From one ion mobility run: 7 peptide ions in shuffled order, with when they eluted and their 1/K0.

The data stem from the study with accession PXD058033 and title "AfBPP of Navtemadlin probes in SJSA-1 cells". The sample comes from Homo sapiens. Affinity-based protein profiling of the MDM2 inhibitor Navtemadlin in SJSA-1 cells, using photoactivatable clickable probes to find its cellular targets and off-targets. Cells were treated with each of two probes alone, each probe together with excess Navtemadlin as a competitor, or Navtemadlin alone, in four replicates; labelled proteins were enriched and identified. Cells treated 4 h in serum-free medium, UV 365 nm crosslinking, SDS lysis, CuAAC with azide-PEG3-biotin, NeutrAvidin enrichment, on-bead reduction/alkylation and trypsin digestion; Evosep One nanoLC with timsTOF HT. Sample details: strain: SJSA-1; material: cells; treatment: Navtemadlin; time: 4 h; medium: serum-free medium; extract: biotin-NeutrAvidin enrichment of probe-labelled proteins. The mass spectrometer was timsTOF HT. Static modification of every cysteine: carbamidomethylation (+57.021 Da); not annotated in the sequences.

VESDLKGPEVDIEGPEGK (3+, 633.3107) RT 9.3 min; 1/K0 = 0.880
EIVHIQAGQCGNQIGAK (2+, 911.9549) RT 7.7 min; 1/K0 = 1.134
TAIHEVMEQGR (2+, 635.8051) RT 5.9 min; 1/K0 = 0.943
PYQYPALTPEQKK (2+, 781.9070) RT 7.8 min; 1/K0 = 1.120
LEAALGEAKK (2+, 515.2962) RT 4.8 min; 1/K0 = 0.886
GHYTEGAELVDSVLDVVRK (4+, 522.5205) RT 18.6 min; 1/K0 = 0.877
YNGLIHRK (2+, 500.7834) RT 3.7 min; 1/K0 = 0.890